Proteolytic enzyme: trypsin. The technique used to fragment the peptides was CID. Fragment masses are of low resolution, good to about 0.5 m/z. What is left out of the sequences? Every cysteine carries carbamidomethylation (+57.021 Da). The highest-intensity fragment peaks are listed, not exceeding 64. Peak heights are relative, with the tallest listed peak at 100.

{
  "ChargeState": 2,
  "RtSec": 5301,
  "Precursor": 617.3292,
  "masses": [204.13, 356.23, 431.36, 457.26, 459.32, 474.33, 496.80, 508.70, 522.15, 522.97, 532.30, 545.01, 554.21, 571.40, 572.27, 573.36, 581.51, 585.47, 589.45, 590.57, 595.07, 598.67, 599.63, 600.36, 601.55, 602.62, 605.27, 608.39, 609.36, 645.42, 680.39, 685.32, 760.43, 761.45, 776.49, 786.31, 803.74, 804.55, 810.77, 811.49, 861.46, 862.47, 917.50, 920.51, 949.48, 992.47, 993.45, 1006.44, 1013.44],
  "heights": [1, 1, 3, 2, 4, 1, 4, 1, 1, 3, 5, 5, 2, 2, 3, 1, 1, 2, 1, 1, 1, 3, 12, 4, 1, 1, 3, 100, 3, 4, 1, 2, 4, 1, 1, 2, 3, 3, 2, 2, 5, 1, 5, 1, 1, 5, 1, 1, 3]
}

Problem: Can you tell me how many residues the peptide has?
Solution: Residues: 11.

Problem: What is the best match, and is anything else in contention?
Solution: QIMTDLTNIGK
Conf.: 0.99

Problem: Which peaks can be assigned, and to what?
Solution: 496.80 is y9++ | 532.30 is y5+ | 572.27 is b5-NH3+ | 573.36 is b5-NH3+ M+1 | 608.39 is precursor-H2O++ | 645.42 is y6+ | 685.32 is b6-NH3+ | 760.43 is y7+ | 761.45 is y7+ M+1 | 786.31 is b7-NH3+ | 861.46 is y8+ | 862.47 is y8+ M+1 | 917.50 is b8+ | 992.47 is y9+ | 993.45 is y9+ M+1 | 1013.44 is b9-NH3+

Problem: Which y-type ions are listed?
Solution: y5, y6, y7, y8 and y9.

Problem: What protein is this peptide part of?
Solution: Long-chain-fatty-acid--CoA ligase (CGI_10007209, K1PUL2), residues 728 to 738 (other genes whose proteins hold it: 8).

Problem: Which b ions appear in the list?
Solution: b8.